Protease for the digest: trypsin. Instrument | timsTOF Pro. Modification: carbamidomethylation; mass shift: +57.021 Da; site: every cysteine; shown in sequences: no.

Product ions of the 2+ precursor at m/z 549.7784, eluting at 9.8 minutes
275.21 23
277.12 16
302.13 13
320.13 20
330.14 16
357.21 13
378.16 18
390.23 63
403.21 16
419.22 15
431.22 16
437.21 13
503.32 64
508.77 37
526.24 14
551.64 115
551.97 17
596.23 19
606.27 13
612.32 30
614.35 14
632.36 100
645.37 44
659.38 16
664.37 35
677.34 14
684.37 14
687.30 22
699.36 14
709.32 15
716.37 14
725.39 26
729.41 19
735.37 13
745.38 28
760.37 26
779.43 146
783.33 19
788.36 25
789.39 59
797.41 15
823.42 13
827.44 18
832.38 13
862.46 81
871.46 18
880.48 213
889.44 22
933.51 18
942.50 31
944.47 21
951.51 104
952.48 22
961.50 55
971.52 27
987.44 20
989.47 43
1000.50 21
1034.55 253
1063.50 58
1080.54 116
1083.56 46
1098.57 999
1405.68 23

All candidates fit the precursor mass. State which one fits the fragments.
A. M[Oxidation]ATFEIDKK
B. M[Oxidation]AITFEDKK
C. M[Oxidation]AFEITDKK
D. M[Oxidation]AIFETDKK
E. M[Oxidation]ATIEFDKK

Answer: A

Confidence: very high
Explained peaks:
275.21  y2 +KK
390.23  y3 +D
503.32  y4 +I
632.36  y5 +E
779.43  y6 +F
880.48  y7 +T
951.51  y8 +A
320.13  b3 +M[Oxidation]AT
596.23  b5 +FE
709.32  b6 +I
614.35  y5-H2O
862.46  y7-H2O
933.51  y8-H2O
357.21  int(IDK)
378.16  int(TFE)
Further peaks fit a co-eluting peptide: RAPEPLYPR [z=2] - y5 645.37, b6 664.37, b7 827.44, y7 871.46, y8 942.50